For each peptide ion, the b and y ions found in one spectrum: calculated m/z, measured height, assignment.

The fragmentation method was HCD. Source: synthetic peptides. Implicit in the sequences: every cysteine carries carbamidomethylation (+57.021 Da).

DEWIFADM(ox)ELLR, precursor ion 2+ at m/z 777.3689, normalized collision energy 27
175.119 60 y1
245.077 140 b2
288.203 50 y2
401.287 30 y3
431.156 699 b3
505.752 30 y8++
530.330 20 y4
544.240 170 b4
562.294 20 y9++
655.334 40 y10++
677.365 70 y5
691.309 30 b5
762.346 20 b6
792.392 170 y6
863.429 360 y7
1010.498 999 y8
1123.582 280 y9
1309.661 30 y10

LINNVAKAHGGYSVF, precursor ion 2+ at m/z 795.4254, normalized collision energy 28
166.086 160 y1
227.175 360 b2
265.155 140 y2
341.218 260 b3
352.187 40 y3
455.261 270 b4
481.283 60 b9++
538.304 130 b11++
554.330 470 b5
619.836 460 b12++
625.367 90 b6
629.293 70 y6
663.352 859 b13++
682.341 699 y13++
712.886 999 b14++
738.883 180 y14++
766.352 210 y7
824.499 170 b8
837.389 180 y8
961.558 270 b9
965.484 250 y9
1036.521 809 y10
1075.601 50 b11
1135.589 170 y11
1238.664 90 b12
1249.632 150 y12
1325.696 60 b13
1363.675 290 y13

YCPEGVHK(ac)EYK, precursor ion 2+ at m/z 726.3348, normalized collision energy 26
147.113 40 y1
310.176 40 y2
324.101 350 b2
564.788 789 y9++
609.324 40 y4
644.803 200 y10++
746.383 90 y5
843.345 10 b7
902.473 130 y7
1013.451 10 b8
1031.516 40 y8
1128.568 999 y9
1142.494 30 b9

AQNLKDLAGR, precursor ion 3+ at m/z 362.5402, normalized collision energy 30
152.092 20 y3++
175.119 200 y1
200.103 490 b2
208.634 20 y4++
232.140 360 y2
303.178 999 y3
330.195 90 y6++
386.737 40 y7++
392.222 10 b7++
416.262 470 y4
443.759 60 y8++
531.289 799 y5
555.325 10 b5
659.383 60 y6
670.352 30 b6
772.468 50 y7

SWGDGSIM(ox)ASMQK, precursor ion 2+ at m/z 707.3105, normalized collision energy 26
147.113 70 y1
274.119 679 b2
275.171 30 y2
331.140 90 b3
406.212 30 y3
446.167 90 b4
493.244 50 y4
503.188 30 b5
564.281 50 y5
570.755 100 y11++
590.221 40 b6
663.794 120 y12++
703.305 10 b7
711.316 430 y6
824.400 230 y7
911.432 140 y8
968.454 260 y9
1083.481 170 y10
1140.502 999 y11

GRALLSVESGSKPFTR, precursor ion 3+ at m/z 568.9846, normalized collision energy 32
175.119 90 y1
214.130 30 b2
260.648 50 y4++
276.167 10 y2
299.687 30 b6++
324.695 40 y5++
349.221 20 b7++
368.211 30 y6++
396.722 60 y7++
398.251 50 b4
413.743 20 b8++
423.235 30 y3
440.238 390 y8++
504.759 90 y9++
511.335 120 b5
520.288 999 y4
554.293 70 y10++
597.809 40 y11++
598.367 370 b6
648.383 100 y5
654.351 30 y12++
697.436 370 b7
735.415 120 y6
746.412 40 y14++
792.436 210 y7
826.478 360 b8
879.468 410 y8
913.510 70 b9
970.532 100 b10
1008.511 200 y9
1057.564 160 b11
1185.659 20 b12

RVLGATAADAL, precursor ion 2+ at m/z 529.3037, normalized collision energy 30
132.102 250 y1
203.139 310 y2
335.206 260 b7++
370.724 130 b8++
428.238 210 b9++
497.319 170 b5
598.367 300 b6
669.404 340 b7
740.441 160 b8
855.468 999 b9
926.505 340 b10

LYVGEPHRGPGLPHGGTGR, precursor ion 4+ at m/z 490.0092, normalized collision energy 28
277.155 170 b2
292.649 40 y6++
341.175 140 y7++
390.210 10 y4
447.231 100 y5
465.917 270 y14+++
503.265 30 y11++
508.931 30 y15+++
527.938 440 y16+++
560.961 999 y17+++
581.315 20 y12++
584.290 60 y6
615.315 220 y18+++
649.845 30 y13++
681.343 80 y7
698.371 220 y14++
791.403 130 y16++

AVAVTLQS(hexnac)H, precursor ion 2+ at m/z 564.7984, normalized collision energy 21
171.113 999 b2
242.150 799 b3
341.218 539 b4
442.266 160 b5
444.227 30 y6++
555.350 110 b6
574.247 90 y3
683.409 170 b7
687.331 120 y4
788.378 599 y5
887.447 230 y6
958.484 679 y7